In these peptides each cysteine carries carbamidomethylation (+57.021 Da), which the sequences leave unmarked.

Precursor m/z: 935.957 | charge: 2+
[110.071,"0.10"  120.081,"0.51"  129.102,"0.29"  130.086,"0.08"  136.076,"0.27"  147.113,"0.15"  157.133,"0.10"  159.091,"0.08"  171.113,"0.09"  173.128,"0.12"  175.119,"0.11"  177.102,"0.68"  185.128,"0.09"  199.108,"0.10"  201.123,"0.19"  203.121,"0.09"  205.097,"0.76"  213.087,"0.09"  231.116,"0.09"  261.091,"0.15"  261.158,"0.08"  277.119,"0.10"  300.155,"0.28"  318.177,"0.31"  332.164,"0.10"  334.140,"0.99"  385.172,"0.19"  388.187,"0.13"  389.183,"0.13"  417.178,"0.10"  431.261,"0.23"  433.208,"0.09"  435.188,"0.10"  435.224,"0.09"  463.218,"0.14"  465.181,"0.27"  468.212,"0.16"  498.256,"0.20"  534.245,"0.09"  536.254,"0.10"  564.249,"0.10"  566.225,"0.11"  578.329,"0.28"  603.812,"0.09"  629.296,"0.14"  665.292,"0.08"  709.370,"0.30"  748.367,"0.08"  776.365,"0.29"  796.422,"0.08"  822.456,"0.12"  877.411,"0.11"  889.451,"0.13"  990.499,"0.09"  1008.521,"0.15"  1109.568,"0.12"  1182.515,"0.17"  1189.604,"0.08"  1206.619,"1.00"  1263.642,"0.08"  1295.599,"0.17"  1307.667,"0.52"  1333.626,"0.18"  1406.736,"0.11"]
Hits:
  GFEMVTPTGEIMFIGNK [99%]
Mods: none | Chemical formula: C84H131N19O25S2 | Theoretical neutral mass: 1869.9005 Da | Share of listed intensity explained: 74% | Backbone bonds with an ion: 14 of 16
Marked peaks:
147.11 → y1
261.16 → y2
318.18 → y3
431.26 → y4
578.33 → y5
709.37 → y6
822.46 → y7
1008.52 → y9
1109.57 → y10
1206.62 → y11
603.81 → y11 2+
1307.67 → y12
1406.74 → y13
205.10 → b2
334.14 → b3
465.18 → b4
564.25 → b5
665.29 → b6
129.10 → y1-H2O
130.09 → y1-NH3
990.50 → y9-H2O
1189.60 → y11-NH3
177.10 → a2
536.25 → a5
171.11 → internal IG
173.13 → internal VT-CO
199.11 → internal TP
201.12 → internal VT
203.12 → internal MV-CO
231.12 → internal MV
261.09 → internal EM
277.12 → internal FE
300.16 → internal TPT
332.16 → internal MVT
385.17 → internal PTGE
498.26 → internal PTGEI
629.30 → internal PTGEIM
120.08 → imm F

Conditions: The protease here was trypsin. The measurements used Orbitrap Exploris 480 as the mass spectrometer and HCD for fragmentation.